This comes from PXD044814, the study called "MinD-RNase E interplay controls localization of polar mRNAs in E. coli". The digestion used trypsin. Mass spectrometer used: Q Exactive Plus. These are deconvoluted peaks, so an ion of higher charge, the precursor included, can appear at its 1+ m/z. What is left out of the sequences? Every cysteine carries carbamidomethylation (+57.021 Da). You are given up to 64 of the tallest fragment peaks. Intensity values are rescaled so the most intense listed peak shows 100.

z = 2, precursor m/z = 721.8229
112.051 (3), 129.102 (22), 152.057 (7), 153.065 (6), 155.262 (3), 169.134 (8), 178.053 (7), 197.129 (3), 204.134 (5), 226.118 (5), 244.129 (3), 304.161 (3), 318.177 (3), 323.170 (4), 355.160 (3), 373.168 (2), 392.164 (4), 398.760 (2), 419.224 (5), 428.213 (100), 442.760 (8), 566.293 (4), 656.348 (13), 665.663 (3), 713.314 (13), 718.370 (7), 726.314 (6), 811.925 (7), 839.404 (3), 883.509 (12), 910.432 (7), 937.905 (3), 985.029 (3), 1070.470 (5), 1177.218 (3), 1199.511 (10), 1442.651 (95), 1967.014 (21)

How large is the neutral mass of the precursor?
The expression (m/z − 1.00728) × 2 evaluates to 1441.631 Da.

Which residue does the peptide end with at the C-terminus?
Lysine, written K.

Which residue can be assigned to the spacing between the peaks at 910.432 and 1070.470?
The step is 160.038; cysteine (C) with carbamidomethylation has residue mass 160.031 and matches it.

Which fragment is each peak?
- y2 +GK, 204.134
- y3 +N, 318.177
- y4 +T, 419.224
- y5 +F, 566.293
- y6 +C, 726.314
- y7 +L, 839.404
- y8 +A, 910.432
- y9 +C, 1070.470
- y10 +E, 1199.511
- b2 +DK, 244.129
- b3 +E, 373.168
- y1-H2O, 129.102
- b2-H2O, 226.118
- b3-H2O, 355.160
- precursor-NH3²⁺, 713.314

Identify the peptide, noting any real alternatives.
DKECALCFTNGK
ID confidence: 99%

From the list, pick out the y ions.
y2, y3, y4, y5, y6, y7, y8, y9 and y10.